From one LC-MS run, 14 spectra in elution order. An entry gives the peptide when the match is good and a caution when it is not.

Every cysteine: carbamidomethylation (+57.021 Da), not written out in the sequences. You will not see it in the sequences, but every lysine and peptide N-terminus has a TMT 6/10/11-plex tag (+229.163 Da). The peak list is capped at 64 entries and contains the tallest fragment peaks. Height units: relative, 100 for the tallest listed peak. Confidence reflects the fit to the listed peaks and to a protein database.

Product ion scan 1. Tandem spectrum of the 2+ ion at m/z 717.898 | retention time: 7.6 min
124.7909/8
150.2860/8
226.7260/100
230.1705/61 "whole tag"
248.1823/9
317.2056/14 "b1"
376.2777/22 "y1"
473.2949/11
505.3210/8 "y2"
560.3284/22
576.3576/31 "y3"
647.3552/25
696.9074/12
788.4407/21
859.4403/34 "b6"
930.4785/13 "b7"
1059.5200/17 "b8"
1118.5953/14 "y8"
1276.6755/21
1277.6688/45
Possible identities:
1. SSTEPQAEK: 0.70

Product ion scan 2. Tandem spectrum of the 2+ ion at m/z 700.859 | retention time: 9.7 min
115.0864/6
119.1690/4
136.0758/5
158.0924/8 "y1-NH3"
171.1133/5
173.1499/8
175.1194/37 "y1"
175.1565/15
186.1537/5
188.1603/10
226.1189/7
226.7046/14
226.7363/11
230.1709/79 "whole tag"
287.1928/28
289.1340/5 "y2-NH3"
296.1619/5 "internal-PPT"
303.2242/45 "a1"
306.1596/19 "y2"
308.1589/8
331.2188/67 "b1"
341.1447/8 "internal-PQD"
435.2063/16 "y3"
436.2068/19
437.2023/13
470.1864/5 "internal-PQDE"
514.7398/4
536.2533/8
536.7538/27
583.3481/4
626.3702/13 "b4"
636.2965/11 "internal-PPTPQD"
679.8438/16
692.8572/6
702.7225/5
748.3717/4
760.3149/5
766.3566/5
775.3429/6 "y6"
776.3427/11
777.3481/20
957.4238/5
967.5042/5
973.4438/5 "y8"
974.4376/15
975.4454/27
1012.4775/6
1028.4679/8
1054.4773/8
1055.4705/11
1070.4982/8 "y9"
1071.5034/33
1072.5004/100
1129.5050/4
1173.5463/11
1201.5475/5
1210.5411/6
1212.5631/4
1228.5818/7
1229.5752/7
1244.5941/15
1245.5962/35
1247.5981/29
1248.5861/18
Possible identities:
1. TPPTPQDEMR: 0.90
PTMs: only the fixed ones | Matched intensity: 35% | Order taken from the database: P3-T4, P5-D7

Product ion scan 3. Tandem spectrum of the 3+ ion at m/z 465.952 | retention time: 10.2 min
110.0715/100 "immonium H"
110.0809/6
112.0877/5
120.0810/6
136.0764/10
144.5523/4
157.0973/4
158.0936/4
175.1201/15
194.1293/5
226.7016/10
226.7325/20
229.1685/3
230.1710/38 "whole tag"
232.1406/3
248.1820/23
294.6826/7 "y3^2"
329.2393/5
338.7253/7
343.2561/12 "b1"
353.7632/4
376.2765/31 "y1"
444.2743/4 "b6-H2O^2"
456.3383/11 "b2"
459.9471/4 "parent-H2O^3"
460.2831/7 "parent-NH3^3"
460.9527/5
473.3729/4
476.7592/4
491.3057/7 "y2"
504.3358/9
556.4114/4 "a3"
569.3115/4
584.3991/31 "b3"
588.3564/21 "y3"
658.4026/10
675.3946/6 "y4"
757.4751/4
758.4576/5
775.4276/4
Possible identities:
1. ILQHSPDK: 0.90
PTMs: only the fixed ones | Matched intensity: 61% | Order taken from the database: none

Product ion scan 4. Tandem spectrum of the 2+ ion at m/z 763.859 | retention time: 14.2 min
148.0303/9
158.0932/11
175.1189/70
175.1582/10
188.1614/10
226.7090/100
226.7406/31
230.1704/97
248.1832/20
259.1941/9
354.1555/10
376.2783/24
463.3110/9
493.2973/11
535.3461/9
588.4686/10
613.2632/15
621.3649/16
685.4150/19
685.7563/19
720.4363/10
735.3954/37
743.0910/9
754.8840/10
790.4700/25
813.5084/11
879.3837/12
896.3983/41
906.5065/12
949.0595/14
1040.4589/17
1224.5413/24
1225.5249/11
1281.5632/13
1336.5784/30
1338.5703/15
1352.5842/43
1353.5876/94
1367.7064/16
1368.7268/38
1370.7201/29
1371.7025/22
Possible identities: unidentified

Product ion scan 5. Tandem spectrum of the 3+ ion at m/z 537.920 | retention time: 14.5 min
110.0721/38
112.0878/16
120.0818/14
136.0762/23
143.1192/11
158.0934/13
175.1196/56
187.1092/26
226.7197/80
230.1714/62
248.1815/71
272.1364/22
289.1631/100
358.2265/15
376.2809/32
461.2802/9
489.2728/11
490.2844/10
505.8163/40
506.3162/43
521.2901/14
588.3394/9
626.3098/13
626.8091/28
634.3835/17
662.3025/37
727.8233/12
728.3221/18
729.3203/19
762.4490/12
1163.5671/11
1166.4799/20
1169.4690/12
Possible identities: no confident match

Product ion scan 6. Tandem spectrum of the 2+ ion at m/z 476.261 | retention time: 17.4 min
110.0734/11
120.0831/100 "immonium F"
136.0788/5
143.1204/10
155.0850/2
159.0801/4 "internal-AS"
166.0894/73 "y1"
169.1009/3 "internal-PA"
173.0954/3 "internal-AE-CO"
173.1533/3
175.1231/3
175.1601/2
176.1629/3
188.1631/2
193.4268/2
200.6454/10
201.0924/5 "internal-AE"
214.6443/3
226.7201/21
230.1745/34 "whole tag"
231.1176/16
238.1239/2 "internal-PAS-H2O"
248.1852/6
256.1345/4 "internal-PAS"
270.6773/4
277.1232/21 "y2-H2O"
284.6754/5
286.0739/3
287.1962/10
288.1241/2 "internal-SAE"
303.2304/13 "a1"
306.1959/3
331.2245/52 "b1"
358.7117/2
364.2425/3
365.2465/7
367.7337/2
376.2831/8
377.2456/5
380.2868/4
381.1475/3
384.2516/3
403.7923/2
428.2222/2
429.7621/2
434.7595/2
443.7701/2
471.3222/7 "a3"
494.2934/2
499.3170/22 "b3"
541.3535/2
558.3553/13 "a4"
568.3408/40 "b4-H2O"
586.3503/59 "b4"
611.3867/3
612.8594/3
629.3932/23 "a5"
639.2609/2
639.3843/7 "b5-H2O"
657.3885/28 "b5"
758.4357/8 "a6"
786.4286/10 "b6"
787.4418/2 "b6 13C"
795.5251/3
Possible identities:
1. TPASAEF: 0.85
PTMs: only the fixed ones | Matched intensity: 74% | Order taken from the database: P2-A3

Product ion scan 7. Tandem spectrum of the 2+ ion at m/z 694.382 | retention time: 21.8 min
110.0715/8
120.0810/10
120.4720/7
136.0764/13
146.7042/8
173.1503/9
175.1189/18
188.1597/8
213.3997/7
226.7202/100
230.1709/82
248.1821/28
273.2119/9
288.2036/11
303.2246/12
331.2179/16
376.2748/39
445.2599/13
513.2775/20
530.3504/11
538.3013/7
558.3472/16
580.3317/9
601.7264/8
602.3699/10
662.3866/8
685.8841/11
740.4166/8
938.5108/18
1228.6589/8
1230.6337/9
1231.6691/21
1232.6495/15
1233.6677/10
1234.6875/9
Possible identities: unassigned

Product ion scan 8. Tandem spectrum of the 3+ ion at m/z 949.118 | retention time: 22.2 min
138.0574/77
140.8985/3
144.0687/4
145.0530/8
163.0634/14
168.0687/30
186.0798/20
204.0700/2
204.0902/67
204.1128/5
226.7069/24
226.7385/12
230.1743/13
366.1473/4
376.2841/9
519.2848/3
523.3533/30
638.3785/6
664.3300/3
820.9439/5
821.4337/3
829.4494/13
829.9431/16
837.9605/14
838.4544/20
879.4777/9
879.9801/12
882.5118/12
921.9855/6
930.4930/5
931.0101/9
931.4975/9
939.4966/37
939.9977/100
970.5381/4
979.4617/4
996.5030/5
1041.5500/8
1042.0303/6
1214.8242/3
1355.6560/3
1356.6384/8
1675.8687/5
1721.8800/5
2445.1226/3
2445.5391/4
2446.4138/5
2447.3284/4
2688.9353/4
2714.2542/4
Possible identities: unidentified

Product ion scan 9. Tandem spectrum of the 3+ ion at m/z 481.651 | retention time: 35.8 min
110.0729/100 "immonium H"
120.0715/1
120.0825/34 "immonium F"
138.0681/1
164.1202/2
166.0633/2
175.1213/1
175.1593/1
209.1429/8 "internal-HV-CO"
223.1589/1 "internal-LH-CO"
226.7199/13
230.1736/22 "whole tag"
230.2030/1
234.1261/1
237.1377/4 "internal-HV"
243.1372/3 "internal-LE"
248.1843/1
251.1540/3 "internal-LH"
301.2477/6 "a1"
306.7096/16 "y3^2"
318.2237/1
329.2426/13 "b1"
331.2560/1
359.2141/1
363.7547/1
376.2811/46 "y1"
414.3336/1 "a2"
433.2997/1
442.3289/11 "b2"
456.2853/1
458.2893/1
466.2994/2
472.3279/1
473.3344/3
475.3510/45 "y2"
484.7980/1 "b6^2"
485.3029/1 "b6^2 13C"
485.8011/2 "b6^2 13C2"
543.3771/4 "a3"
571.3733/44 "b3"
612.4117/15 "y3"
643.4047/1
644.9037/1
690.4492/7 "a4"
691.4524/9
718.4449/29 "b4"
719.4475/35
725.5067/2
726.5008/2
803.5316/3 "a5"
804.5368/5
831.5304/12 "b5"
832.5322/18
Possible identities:
1. VLEFLHVK: 0.90
PTMs: only the fixed ones | Matched intensity: 79% | Order taken from the database: none

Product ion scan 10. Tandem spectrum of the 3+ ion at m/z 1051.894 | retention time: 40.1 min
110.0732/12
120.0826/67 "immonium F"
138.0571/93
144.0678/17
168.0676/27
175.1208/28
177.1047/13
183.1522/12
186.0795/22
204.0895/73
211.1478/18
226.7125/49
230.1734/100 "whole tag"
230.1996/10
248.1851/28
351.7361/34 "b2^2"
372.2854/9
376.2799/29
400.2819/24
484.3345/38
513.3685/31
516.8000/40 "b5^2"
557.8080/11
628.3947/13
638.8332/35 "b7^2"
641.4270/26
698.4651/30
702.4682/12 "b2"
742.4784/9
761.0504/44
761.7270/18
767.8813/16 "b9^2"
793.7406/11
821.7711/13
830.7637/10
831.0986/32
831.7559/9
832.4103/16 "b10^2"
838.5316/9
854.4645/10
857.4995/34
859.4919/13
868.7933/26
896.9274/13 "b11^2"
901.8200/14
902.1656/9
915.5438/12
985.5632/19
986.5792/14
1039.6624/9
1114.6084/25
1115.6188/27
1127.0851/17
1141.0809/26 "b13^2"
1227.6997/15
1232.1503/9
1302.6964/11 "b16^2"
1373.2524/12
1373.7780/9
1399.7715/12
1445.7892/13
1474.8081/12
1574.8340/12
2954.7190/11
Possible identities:
1. KDQSDEDEEEEMKPILVEGFV: 0.90
PTMs: only the fixed ones | Matched intensity: 25% | Order taken from the database: K1-D2, Q3-D5, E6-D7, M12-K13, P14-L16, V17-V21

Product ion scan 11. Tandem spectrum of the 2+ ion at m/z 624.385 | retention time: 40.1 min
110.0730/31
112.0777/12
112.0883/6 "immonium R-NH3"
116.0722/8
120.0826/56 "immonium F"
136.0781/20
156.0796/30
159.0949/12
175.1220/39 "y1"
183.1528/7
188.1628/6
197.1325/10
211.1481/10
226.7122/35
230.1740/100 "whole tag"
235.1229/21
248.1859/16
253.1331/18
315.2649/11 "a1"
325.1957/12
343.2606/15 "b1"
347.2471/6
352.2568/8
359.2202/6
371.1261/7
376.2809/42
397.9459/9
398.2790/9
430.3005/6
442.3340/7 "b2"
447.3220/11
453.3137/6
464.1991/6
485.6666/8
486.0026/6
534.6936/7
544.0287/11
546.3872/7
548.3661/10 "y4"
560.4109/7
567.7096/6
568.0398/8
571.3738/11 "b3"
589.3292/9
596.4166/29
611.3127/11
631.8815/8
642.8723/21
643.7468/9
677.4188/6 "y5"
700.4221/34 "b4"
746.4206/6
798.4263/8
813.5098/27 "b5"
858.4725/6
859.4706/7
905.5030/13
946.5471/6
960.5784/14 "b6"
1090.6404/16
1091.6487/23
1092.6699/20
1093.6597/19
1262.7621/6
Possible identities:
1. LVEELFIR: 0.95
PTMs: only the fixed ones | Matched intensity: 34% | Order taken from the database: none

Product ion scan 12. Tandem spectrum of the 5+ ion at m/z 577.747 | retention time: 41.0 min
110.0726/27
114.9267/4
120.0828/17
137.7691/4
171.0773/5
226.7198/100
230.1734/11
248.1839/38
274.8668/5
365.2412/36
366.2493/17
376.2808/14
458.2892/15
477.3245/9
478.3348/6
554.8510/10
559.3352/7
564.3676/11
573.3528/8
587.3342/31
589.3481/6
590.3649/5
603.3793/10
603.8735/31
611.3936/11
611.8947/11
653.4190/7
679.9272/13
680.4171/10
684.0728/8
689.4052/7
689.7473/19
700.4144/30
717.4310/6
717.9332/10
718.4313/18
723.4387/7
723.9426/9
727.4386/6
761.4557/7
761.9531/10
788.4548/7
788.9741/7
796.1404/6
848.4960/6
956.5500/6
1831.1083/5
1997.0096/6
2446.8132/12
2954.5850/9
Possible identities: unknown

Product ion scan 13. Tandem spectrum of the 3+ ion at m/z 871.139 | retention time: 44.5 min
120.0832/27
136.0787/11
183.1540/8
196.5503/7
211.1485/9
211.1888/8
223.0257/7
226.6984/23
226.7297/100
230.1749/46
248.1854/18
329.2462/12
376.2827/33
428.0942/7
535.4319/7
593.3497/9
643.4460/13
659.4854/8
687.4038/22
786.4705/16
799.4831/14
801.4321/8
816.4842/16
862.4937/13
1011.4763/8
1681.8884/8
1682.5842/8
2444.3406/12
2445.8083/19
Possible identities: no reliable match

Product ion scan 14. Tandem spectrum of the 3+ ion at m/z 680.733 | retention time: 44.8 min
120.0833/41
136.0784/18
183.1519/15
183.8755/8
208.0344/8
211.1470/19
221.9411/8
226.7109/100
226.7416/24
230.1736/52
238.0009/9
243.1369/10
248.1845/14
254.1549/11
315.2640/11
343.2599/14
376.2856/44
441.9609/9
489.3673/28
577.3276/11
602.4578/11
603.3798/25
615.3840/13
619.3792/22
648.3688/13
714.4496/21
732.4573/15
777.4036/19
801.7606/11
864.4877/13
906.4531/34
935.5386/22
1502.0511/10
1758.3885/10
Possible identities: not identified

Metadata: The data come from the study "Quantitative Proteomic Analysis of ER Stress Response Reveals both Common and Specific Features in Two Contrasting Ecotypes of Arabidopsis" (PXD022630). Species of origin: Arabidopsis thaliana. The study compares the proteome response to endoplasmic reticulum stress, induced by tunicamycin, in seedlings of two Arabidopsis ecotypes (Col and Ler) differing in stress sensitivity, with a bzip28 bzip60 double mutant in the Col background as a further control. Untreated and treated seedlings were analysed in three biological replicates using TMT isobaric labelling, so each run holds a mix of conditions. Experimental condition: material: whole seedlings. Enzymatic digestion was performed using trypsin. The spectra come from Q Exactive, and fragmentation was by HCD.